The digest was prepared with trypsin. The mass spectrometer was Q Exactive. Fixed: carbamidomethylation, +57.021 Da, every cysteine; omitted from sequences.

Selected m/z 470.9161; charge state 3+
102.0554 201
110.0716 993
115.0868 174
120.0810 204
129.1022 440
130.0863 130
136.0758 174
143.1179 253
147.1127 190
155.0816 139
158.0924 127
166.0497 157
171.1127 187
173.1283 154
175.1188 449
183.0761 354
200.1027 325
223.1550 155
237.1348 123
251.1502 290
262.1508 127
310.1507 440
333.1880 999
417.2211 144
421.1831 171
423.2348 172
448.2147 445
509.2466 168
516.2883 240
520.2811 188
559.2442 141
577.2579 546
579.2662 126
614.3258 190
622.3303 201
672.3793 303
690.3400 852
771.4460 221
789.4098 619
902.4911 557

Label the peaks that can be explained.
175.1188 y1; 333.1880 y3; 448.2147 y4; 577.2579 y5; 690.3400 y6; 789.4098 y7; 902.4911 y8; 520.2811 y9++; 200.1027 b2; 509.2466 b5; 622.3303 b6; 158.0924 y1-NH3; 559.2442 y5-H2O; 183.0761 b2-NH3; 223.1550 int. HL-CO; 251.1502 int. HL; 310.1507 int. TAH; 423.2348 int. TAHL; 102.0554 E immonium; 110.0716 H immonium

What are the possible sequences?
{"AQTAHLVLEDGTR": "99%"}

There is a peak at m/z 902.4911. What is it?
The signal at m/z 902.4911 corresponds to y8, namely the last 8 residues (LVLEDGTR), charge 1+.

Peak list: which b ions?
b2, b5 and b6.

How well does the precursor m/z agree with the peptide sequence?
The mass error is +0.1 ppm, as the calculated m/z is 470.9160.